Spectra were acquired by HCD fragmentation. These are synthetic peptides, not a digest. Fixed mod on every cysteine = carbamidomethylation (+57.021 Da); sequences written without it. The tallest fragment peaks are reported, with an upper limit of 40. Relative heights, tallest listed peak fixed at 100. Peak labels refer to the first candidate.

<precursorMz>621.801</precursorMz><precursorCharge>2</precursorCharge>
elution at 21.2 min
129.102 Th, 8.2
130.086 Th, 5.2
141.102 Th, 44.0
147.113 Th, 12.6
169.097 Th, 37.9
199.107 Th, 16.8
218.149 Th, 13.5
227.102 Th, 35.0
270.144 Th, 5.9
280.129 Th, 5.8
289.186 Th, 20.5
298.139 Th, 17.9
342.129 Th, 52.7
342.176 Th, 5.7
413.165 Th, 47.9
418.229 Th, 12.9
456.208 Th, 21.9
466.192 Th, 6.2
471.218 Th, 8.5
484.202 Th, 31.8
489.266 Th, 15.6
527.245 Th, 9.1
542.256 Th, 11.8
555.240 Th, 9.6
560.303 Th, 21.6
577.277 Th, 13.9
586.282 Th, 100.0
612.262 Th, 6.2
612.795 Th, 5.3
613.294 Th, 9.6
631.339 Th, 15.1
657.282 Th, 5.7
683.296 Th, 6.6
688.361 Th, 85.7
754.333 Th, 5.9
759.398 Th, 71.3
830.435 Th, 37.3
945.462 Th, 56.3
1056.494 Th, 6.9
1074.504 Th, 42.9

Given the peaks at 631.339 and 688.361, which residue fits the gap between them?
The gap comes to 57.022. The residue that fits is glycine (G), residue mass 57.021.

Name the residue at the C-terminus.
The residue is lysine (K).

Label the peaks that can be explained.
* 147.113 = y1 +K
* 218.149 = y2 +A
* 289.186 = y3 +A
* 418.229 = y4 +E
* 489.266 = y5 +A
* 560.303 = y6 +A
* 631.339 = y7 +A
* 688.361 = y8 +G
* 759.398 = y9 +A
* 830.435 = y10 +A
* 945.462 = y11 +D
* 1074.504 = y12 +E
* 586.282 = y13++ +P
* 169.097 = b2 +AP
* 298.139 = b3 +E
* 413.165 = b4 +D
* 484.202 = b5 +A
* 555.240 = b6 +A
* 612.262 = b7 +G
* 683.296 = b8 +A
* 754.333 = b9 +A
* 129.102 = y1-H2O
* 130.086 = y1-NH3
* 1056.494 = y12-H2O
* 577.277 = y13-H2O++
* 280.129 = b3-H2O
* 466.192 = b5-H2O
* 141.102 = a2
* 270.144 = a3
* 456.208 = a5
* 527.245 = a6
* 612.795 = precursor-H2O++
* 613.294 = precursor-NH3++
* 199.107 = internal PE-CO
* 227.102 = internal PE
* 342.129 = internal PED

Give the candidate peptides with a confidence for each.
* APEDAAGAAAEAAK - confident

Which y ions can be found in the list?
y1, y2, y3, y4, y5, y6, y7, y8, y9, y10, y11, y12 and y13.

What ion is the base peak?
m/z 586.282 represents y13++, namely the last 13 residues (PEDAAGAAAEAAK), charge 2+.

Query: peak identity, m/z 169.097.
The ion b2 gives the peak at m/z 169.097; it corresponds to the first 2 residues (AP), charge 1+.